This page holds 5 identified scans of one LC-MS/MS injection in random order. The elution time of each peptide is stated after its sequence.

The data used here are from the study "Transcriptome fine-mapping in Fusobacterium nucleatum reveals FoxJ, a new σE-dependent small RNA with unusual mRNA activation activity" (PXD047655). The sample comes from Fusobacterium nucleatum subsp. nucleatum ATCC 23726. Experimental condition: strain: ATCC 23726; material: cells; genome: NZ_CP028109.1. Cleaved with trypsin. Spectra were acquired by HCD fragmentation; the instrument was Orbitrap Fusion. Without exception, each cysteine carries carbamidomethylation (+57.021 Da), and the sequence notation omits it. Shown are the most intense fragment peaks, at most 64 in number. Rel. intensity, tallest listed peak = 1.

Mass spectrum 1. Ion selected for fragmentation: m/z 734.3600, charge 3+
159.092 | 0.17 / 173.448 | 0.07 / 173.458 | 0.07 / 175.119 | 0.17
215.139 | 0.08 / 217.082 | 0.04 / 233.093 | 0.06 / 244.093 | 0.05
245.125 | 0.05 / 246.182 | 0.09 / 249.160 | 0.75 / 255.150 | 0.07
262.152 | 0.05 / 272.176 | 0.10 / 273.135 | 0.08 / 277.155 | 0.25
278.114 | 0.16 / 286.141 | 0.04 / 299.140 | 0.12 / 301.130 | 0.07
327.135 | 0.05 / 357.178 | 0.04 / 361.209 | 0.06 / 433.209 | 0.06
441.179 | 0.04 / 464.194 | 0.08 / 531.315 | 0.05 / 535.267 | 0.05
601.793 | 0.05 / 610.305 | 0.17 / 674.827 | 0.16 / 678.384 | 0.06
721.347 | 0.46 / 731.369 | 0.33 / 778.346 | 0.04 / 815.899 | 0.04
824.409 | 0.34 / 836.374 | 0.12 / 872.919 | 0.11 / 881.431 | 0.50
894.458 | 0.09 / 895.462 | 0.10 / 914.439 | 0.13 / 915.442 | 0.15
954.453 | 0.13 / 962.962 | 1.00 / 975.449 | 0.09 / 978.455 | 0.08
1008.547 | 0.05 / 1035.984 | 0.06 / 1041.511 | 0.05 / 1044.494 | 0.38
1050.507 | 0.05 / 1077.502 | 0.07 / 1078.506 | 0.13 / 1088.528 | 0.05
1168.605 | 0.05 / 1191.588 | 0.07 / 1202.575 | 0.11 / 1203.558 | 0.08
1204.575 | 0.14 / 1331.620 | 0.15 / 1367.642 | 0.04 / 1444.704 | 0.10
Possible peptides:
#1 IYYNWLENIRDWCISR	very high
What each peak is:
159.092 | 0.17 [immonium W] / 173.448 | 0.07 [none] / 173.458 | 0.07 [none] / 175.119 | 0.17 [y1]
215.139 | 0.08 [none] / 217.082 | 0.04 [none] / 233.093 | 0.06 [none] / 244.093 | 0.05 [internal EN]
245.125 | 0.05 [y2-NH3] / 246.182 | 0.09 [none] / 249.160 | 0.75 [a2] / 255.150 | 0.07 [none]
262.152 | 0.05 [y2] / 272.176 | 0.10 [none] / 273.135 | 0.08 [internal NW-CO] / 277.155 | 0.25 [b2]
278.114 | 0.16 [internal YN] / 286.141 | 0.04 [none] / 299.140 | 0.12 [internal YY-CO] / 301.130 | 0.07 [internal NW]
327.135 | 0.05 [internal YY] / 357.178 | 0.04 [internal LEN] / 361.209 | 0.06 [none] / 433.209 | 0.06 [none]
441.179 | 0.04 [internal YYN] / 464.194 | 0.08 [internal YNW] / 531.315 | 0.05 [none] / 535.267 | 0.05 [y4]
601.793 | 0.05 [y9-NH3(2+)] / 610.305 | 0.17 [y9(2+)] / 674.827 | 0.16 [y10(2+)] / 678.384 | 0.06 [none]
721.347 | 0.46 [y5] / 731.369 | 0.33 [y11(2+)] / 778.346 | 0.04 [none] / 815.899 | 0.04 [y12-NH3(2+)]
824.409 | 0.34 [y12(2+)] / 836.374 | 0.12 [y6] / 872.919 | 0.11 [y13-NH3(2+)] / 881.431 | 0.50 [y13(2+)]
894.458 | 0.09 [none] / 895.462 | 0.10 [none] / 914.439 | 0.13 [none] / 915.442 | 0.15 [none]
954.453 | 0.13 [y14-NH3(2+)] / 962.962 | 1.00 [y14(2+)] / 975.449 | 0.09 [y7-NH3] / 978.455 | 0.08 [none]
1008.547 | 0.05 [none] / 1035.984 | 0.06 [y15-NH3(2+)] / 1041.511 | 0.05 [none] / 1044.494 | 0.38 [y15(2+)]
1050.507 | 0.05 [none] / 1077.502 | 0.07 [none] / 1078.506 | 0.13 [b8-H2O] / 1088.528 | 0.05 [y8-NH3]
1168.605 | 0.05 [none] / 1191.588 | 0.07 [b9-H2O] / 1202.575 | 0.11 [y9-NH3] / 1203.558 | 0.08 [none]
1204.575 | 0.14 [none] / 1331.620 | 0.15 [y10-NH3] / 1367.642 | 0.04 [none] / 1444.704 | 0.10 [y11-NH3]
RT (min): 119.3

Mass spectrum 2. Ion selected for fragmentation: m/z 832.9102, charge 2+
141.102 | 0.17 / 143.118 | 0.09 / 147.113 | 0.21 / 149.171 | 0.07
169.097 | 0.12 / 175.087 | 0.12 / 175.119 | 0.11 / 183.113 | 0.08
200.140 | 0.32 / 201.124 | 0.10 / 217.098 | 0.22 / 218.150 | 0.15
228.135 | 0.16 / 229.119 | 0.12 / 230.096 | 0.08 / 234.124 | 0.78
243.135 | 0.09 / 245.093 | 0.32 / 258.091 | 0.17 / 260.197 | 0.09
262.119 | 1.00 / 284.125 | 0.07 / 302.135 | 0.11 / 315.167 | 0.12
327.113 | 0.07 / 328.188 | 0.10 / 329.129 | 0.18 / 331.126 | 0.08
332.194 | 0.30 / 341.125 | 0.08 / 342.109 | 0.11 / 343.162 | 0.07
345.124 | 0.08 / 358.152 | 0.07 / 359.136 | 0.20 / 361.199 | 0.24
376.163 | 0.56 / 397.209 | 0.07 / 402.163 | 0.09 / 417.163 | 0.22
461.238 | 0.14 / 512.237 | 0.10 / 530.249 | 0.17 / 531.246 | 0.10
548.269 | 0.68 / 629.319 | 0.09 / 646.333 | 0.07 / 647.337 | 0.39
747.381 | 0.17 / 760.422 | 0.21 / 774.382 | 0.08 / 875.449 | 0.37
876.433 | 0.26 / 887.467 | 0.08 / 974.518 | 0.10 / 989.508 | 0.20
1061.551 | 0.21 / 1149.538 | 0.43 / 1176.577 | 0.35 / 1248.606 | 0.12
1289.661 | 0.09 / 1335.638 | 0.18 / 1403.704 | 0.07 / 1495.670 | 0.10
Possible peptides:
#1 NFNIDSVDIVSENAK	very high
What each peak is:
141.102 | 0.17 [none] / 143.118 | 0.09 [none] / 147.113 | 0.21 [y1] / 149.171 | 0.07 [none]
169.097 | 0.12 [none] / 175.087 | 0.12 [none] / 175.119 | 0.11 [none] / 183.113 | 0.08 [none]
200.140 | 0.32 [y2-H2O] / 201.124 | 0.10 [y2-NH3] / 217.098 | 0.22 [none] / 218.150 | 0.15 [y2]
228.135 | 0.16 [internal NI] / 229.119 | 0.12 [internal ID] / 230.096 | 0.08 [none] / 234.124 | 0.78 [a2]
243.135 | 0.09 [none] / 245.093 | 0.32 [b2-NH3] / 258.091 | 0.17 [none] / 260.197 | 0.09 [none]
262.119 | 1.00 [b2] / 284.125 | 0.07 [internal DSV-H2O] / 302.135 | 0.11 [internal DSV] / 315.167 | 0.12 [y3-NH3]
327.113 | 0.07 [none] / 328.188 | 0.10 [internal VDI] / 329.129 | 0.18 [none] / 331.126 | 0.08 [internal SEN]
332.194 | 0.30 [y3] / 341.125 | 0.08 [none] / 342.109 | 0.11 [none] / 343.162 | 0.07 [internal NID]
345.124 | 0.08 [none] / 358.152 | 0.07 [b3-H2O] / 359.136 | 0.20 [b3-NH3] / 361.199 | 0.24 [none]
376.163 | 0.56 [b3] / 397.209 | 0.07 [none] / 402.163 | 0.09 [internal SENA] / 417.163 | 0.22 [internal DSVD]
461.238 | 0.14 [y4] / 512.237 | 0.10 [none] / 530.249 | 0.17 [none] / 531.246 | 0.10 [y5-NH3]
548.269 | 0.68 [y5] / 629.319 | 0.09 [none] / 646.333 | 0.07 [none] / 647.337 | 0.39 [y6]
747.381 | 0.17 [none] / 760.422 | 0.21 [y7] / 774.382 | 0.08 [none] / 875.449 | 0.37 [y8]
876.433 | 0.26 [none] / 887.467 | 0.08 [none] / 974.518 | 0.10 [y9] / 989.508 | 0.20 [none]
1061.551 | 0.21 [y10] / 1149.538 | 0.43 [none] / 1176.577 | 0.35 [y11] / 1248.606 | 0.12 [none]
1289.661 | 0.09 [y12] / 1335.638 | 0.18 [none] / 1403.704 | 0.07 [y13] / 1495.670 | 0.10 [none]
Likely co-fragmented peptide: APCSVCIETGVEWR (2+), giving 169.097 = b2; 175.119 = y1; 329.129 = b3; 361.199 = y2; 646.333 = y5; 747.381 = y6; 989.508 = y8; 1149.538 = y9; 1248.606 = y10; 1335.638 = y11; 1495.670 = y12
RT (min): 88.4

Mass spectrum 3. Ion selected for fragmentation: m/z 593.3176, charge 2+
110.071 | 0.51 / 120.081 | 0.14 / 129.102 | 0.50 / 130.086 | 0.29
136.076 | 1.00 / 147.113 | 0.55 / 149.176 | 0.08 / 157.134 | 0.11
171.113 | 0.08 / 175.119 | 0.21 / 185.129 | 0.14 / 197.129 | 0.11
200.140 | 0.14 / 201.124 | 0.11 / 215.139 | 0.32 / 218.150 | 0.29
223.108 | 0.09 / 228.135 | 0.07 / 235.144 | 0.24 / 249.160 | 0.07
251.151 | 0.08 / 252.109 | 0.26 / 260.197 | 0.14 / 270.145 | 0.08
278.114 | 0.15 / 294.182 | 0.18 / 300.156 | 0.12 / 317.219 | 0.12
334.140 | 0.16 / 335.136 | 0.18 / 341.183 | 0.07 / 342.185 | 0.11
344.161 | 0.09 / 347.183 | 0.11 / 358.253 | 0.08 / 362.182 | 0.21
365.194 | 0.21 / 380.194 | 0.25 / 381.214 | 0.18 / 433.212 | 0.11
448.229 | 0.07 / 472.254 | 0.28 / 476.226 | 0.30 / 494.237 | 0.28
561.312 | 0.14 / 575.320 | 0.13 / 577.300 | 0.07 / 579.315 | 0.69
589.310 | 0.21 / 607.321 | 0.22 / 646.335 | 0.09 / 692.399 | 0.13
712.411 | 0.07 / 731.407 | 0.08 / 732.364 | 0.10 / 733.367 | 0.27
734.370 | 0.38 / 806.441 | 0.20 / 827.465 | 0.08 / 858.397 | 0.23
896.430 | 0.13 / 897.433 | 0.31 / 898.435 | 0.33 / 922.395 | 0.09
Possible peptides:
#1 EIHNIPTYAK	very high
What each peak is:
110.071 | 0.51 [immonium H] / 120.081 | 0.14 [none] / 129.102 | 0.50 [y1-H2O] / 130.086 | 0.29 [y1-NH3]
136.076 | 1.00 [immonium Y] / 147.113 | 0.55 [y1] / 149.176 | 0.08 [none] / 157.134 | 0.11 [none]
171.113 | 0.08 [none] / 175.119 | 0.21 [none] / 185.129 | 0.14 [none] / 197.129 | 0.11 [none]
200.140 | 0.14 [y2-H2O] / 201.124 | 0.11 [y2-NH3] / 215.139 | 0.32 [a2] / 218.150 | 0.29 [y2]
223.108 | 0.09 [none] / 228.135 | 0.07 [internal NI] / 235.144 | 0.24 [none] / 249.160 | 0.07 [none]
251.151 | 0.08 [internal IH] / 252.109 | 0.26 [internal HN] / 260.197 | 0.14 [none] / 270.145 | 0.08 [none]
278.114 | 0.15 [none] / 294.182 | 0.18 [none] / 300.156 | 0.12 [none] / 317.219 | 0.12 [none]
334.140 | 0.16 [none] / 335.136 | 0.18 [none] / 341.183 | 0.07 [none] / 342.185 | 0.11 [none]
344.161 | 0.09 [none] / 347.183 | 0.11 [none] / 358.253 | 0.08 [none] / 362.182 | 0.21 [b3-H2O]
365.194 | 0.21 [internal IHN] / 380.194 | 0.25 [b3] / 381.214 | 0.18 [y3] / 433.212 | 0.11 [internal PTYA]
448.229 | 0.07 [none] / 472.254 | 0.28 [y8(2+)] / 476.226 | 0.30 [b4-H2O] / 494.237 | 0.28 [b4]
561.312 | 0.14 [none] / 575.320 | 0.13 [none] / 577.300 | 0.07 [none] / 579.315 | 0.69 [y5]
589.310 | 0.21 [b5-H2O] / 607.321 | 0.22 [b5] / 646.335 | 0.09 [none] / 692.399 | 0.13 [y6]
712.411 | 0.07 [none] / 731.407 | 0.08 [none] / 732.364 | 0.10 [none] / 733.367 | 0.27 [none]
734.370 | 0.38 [none] / 806.441 | 0.20 [y7] / 827.465 | 0.08 [none] / 858.397 | 0.23 [none]
896.430 | 0.13 [none] / 897.433 | 0.31 [none] / 898.435 | 0.33 [none] / 922.395 | 0.09 [none]
RT (min): 45.7

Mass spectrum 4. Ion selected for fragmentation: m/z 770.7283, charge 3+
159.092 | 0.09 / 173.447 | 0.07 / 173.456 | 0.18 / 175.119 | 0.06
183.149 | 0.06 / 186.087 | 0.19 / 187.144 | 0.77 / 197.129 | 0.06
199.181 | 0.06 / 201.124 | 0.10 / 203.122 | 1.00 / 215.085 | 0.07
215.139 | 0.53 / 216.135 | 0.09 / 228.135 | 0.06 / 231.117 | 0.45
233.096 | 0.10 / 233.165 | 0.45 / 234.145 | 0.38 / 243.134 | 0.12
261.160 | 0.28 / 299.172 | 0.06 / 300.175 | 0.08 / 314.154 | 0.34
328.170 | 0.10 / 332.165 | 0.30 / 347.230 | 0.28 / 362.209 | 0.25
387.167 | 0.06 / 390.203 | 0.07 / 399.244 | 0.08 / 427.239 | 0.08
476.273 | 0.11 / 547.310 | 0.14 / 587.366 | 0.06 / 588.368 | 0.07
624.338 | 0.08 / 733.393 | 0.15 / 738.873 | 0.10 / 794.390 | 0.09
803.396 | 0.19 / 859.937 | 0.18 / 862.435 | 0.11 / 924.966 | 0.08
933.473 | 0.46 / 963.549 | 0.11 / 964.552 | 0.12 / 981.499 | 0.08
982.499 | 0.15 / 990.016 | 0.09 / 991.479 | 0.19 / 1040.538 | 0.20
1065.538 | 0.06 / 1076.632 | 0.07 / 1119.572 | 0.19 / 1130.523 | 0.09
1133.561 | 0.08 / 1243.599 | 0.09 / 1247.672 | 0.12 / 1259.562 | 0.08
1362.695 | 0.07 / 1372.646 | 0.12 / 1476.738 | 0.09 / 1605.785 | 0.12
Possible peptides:
#1 VMTIFIENDKKEEWAELSK	very high
What each peak is:
159.092 | 0.09 [immonium W] / 173.447 | 0.07 [none] / 173.456 | 0.18 [none] / 175.119 | 0.06 [none]
183.149 | 0.06 [none] / 186.087 | 0.19 [none] / 187.144 | 0.77 [internal TI-CO] / 197.129 | 0.06 [internal TI-H2O]
199.181 | 0.06 [none] / 201.124 | 0.10 [internal LS] / 203.122 | 1.00 [a2] / 215.085 | 0.07 [internal MT-H2O]
215.139 | 0.53 [internal TI] / 216.135 | 0.09 [y2-H2O] / 228.135 | 0.06 [none] / 231.117 | 0.45 [b2]
233.096 | 0.10 [internal MT] / 233.165 | 0.45 [internal IF-CO] / 234.145 | 0.38 [y2] / 243.134 | 0.12 [internal IE]
261.160 | 0.28 [internal IF] / 299.172 | 0.06 [none] / 300.175 | 0.08 [none] / 314.154 | 0.34 [b3-H2O]
328.170 | 0.10 [none] / 332.165 | 0.30 [b3] / 347.230 | 0.28 [y3] / 362.209 | 0.25 [internal TIF]
387.167 | 0.06 [internal EWA] / 390.203 | 0.07 [internal FIE] / 399.244 | 0.08 [none] / 427.239 | 0.08 [b4-H2O]
476.273 | 0.11 [y4] / 547.310 | 0.14 [y5] / 587.366 | 0.06 [none] / 588.368 | 0.07 [none]
624.338 | 0.08 [y10(2+)] / 733.393 | 0.15 [y6] / 738.873 | 0.10 [y12(2+)] / 794.390 | 0.09 [y13-H2O(2+)]
803.396 | 0.19 [y13(2+)] / 859.937 | 0.18 [y14(2+)] / 862.435 | 0.11 [y7] / 924.966 | 0.08 [y15-NH3(2+)]
933.473 | 0.46 [y15(2+)] / 963.549 | 0.11 [none] / 964.552 | 0.12 [none] / 981.499 | 0.08 [y16-NH3(2+)]
982.499 | 0.15 [none] / 990.016 | 0.09 [y16(2+)] / 991.479 | 0.19 [y8] / 1040.538 | 0.20 [y17(2+)]
1065.538 | 0.06 [none] / 1076.632 | 0.07 [none] / 1119.572 | 0.19 [y9] / 1130.523 | 0.09 [none]
1133.561 | 0.08 [none] / 1243.599 | 0.09 [none] / 1247.672 | 0.12 [y10] / 1259.562 | 0.08 [none]
1362.695 | 0.07 [y11] / 1372.646 | 0.12 [none] / 1476.738 | 0.09 [y12] / 1605.785 | 0.12 [y13]
RT (min): 87.5

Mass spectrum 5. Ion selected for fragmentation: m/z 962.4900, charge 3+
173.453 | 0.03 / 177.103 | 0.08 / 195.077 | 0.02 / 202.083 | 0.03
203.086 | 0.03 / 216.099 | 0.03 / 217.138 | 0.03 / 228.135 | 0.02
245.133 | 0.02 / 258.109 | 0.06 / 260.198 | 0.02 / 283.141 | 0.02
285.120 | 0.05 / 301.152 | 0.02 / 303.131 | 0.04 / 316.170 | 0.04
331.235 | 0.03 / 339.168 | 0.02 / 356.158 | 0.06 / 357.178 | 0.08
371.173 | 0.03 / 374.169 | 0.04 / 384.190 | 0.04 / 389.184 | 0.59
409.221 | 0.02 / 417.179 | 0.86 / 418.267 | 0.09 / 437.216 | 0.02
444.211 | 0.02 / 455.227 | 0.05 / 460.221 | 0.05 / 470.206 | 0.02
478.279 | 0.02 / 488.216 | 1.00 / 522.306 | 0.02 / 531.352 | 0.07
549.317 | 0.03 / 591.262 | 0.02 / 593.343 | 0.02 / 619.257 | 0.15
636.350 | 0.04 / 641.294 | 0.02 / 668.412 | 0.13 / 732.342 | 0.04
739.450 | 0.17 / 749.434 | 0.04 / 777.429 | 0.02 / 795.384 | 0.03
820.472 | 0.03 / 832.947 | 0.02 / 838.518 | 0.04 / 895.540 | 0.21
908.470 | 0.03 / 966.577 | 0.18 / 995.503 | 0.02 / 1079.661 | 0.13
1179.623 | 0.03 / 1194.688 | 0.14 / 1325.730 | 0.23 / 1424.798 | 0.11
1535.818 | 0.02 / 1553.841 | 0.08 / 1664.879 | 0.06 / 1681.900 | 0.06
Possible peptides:
#1 [-17.0265]-QTGFAMLATNSVQEVMDLAGVAHLSALK	very high
What each peak is:
173.453 | 0.03 [none] / 177.103 | 0.08 [none] / 195.077 | 0.02 [b2-H2O] / 202.083 | 0.03 [internal NS]
203.086 | 0.03 [internal AM] / 216.099 | 0.03 [internal TN] / 217.138 | 0.03 [internal ML-CO] / 228.135 | 0.02 [internal VQ]
245.133 | 0.02 [internal ML] / 258.109 | 0.06 [internal QE] / 260.198 | 0.02 [y2] / 283.141 | 0.02 [internal NSV-H2O]
285.120 | 0.05 [internal TNS-H2O] / 301.152 | 0.02 [internal NSV] / 303.131 | 0.04 [internal TNS] / 316.170 | 0.04 [internal AML]
331.235 | 0.03 [y3] / 339.168 | 0.02 [internal VQE-H2O] / 356.158 | 0.06 [none] / 357.178 | 0.08 [internal VQE]
371.173 | 0.03 [none] / 374.169 | 0.04 [internal ATNS] / 384.190 | 0.04 [none] / 389.184 | 0.59 [a4]
409.221 | 0.02 [internal AHLS] / 417.179 | 0.86 [b4] / 418.267 | 0.09 [y4] / 437.216 | 0.02 [none]
444.211 | 0.02 [internal SVQE] / 455.227 | 0.05 [none] / 460.221 | 0.05 [a5] / 470.206 | 0.02 [b5-H2O]
478.279 | 0.02 [none] / 488.216 | 1.00 [b5] / 522.306 | 0.02 [none] / 531.352 | 0.07 [y5]
549.317 | 0.03 [none] / 591.262 | 0.02 [a6] / 593.343 | 0.02 [none] / 619.257 | 0.15 [b6]
636.350 | 0.04 [none] / 641.294 | 0.02 [none] / 668.412 | 0.13 [y6] / 732.342 | 0.04 [b7]
739.450 | 0.17 [y7] / 749.434 | 0.04 [none] / 777.429 | 0.02 [y15(2+)] / 795.384 | 0.03 [none]
820.472 | 0.03 [none] / 832.947 | 0.02 [y16-NH3(2+)] / 838.518 | 0.04 [y8] / 895.540 | 0.21 [y9]
908.470 | 0.03 [none] / 966.577 | 0.18 [y10] / 995.503 | 0.02 [none] / 1079.661 | 0.13 [y11]
1179.623 | 0.03 [none] / 1194.688 | 0.14 [y12] / 1325.730 | 0.23 [y13] / 1424.798 | 0.11 [y14]
1535.818 | 0.02 [y15-H2O] / 1553.841 | 0.08 [y15] / 1664.879 | 0.06 [y16-NH3] / 1681.900 | 0.06 [y16]
RT (min): 133.4